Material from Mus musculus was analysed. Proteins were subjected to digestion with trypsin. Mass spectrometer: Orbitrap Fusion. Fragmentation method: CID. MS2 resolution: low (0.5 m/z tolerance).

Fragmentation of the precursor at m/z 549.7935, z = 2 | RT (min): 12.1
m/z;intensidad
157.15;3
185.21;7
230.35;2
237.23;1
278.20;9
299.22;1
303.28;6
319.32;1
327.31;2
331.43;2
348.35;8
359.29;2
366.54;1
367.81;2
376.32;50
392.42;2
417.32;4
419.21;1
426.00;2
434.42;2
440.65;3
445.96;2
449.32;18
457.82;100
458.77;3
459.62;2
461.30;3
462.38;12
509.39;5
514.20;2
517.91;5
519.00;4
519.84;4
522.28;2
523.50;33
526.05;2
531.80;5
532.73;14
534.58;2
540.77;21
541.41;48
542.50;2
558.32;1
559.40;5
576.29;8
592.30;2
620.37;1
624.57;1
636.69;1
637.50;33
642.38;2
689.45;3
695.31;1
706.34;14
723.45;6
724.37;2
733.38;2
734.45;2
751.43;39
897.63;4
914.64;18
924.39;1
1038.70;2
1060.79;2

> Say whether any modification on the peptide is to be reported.
Reportable modification: yes; oxidation on M6 and a TMT 6/10/11-plex tag on K7.

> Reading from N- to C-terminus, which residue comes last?
Lysine [K].

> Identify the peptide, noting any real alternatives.
AIYNNM(ox)K(tmt)
Probability correct: 0.99
Also possible: n/a

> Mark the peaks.
376.32 y1, 523.50 y2, 637.50 y3, 751.43 y4, 914.64 y5, 457.82 y5^2, 185.21 b2, 348.35 b3, 462.38 b4, 576.29 b5, 723.45 b6, 359.29 y1-NH3, 734.45 y4-NH3, 897.63 y5-NH3, 559.40 b5-NH3, 706.34 b6-NH3, 157.15 a2, 434.42 a4, 540.77 precursor-H2O^2, 724.37 b6 isotope

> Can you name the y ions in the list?
y1, y2, y3, y4 and y5.

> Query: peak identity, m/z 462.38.
The annotation at m/z 462.38 is b4, which stands for the first 4 residues (AIYN), charge 1+.